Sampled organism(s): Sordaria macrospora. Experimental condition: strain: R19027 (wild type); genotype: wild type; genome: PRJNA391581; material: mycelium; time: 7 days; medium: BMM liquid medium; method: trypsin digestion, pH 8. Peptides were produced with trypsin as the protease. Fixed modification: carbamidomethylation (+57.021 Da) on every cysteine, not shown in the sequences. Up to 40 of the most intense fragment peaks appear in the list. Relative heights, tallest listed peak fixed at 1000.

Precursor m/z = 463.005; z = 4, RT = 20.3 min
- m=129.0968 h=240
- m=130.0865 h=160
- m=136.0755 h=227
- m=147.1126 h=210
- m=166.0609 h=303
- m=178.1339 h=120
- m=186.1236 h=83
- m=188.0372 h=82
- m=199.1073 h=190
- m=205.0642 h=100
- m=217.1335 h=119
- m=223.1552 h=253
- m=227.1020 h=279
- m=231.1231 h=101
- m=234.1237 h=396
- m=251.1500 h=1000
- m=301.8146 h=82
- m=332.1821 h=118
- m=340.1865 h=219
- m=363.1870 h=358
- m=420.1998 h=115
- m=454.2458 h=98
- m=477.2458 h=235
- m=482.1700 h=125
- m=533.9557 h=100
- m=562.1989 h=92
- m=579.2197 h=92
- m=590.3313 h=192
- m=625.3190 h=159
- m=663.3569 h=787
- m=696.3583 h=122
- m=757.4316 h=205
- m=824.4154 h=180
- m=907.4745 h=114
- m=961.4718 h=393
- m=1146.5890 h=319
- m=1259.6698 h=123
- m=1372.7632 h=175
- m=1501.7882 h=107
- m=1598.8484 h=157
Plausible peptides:
* LHPELLGKHQAYVSEK (confidence 99%)
Chemical formula: C84H133N23O24
Theoretical neutral mass: 1847.9894 Da
Share of listed intensity explained: 60%
Bonds covered: 11 of 15
From protein: Fructose-bisphosphate aldolase (SMACR_08213, A0A8S8ZDL3)
Protein positions: 239-254
Protein's organism: Sordaria macrospora
Identified fragments: 130.0865 [y1-NH3]; 136.0755 [imm. Y]; 147.1126 [y1]; 186.1236 [internal GK]; 199.1073 [internal PE-CO]; 223.1552 [a2]; 227.1020 [internal PE]; 251.1500 [b2]; 340.1865 [internal PEL]; 363.1870 [y3]; 477.2458 [b4]; 590.3313 [b5]; 625.3190 [y5]; 696.3583 [y6]; 824.4154 [y7]; 961.4718 [y8]; 1146.5890 [y10]; 1259.6698 [y11]; 1372.7632 [y12]; 1501.7882 [y13]; 1598.8484 [y14]
Apparently also in the isolation window: GM[Oxidation]YNPFPAHNPK [z=3] - 205.0642 [b2]; 482.1700 [b4]; 579.2197 [b5]; 663.3569 [y6]; 907.4745 [y8]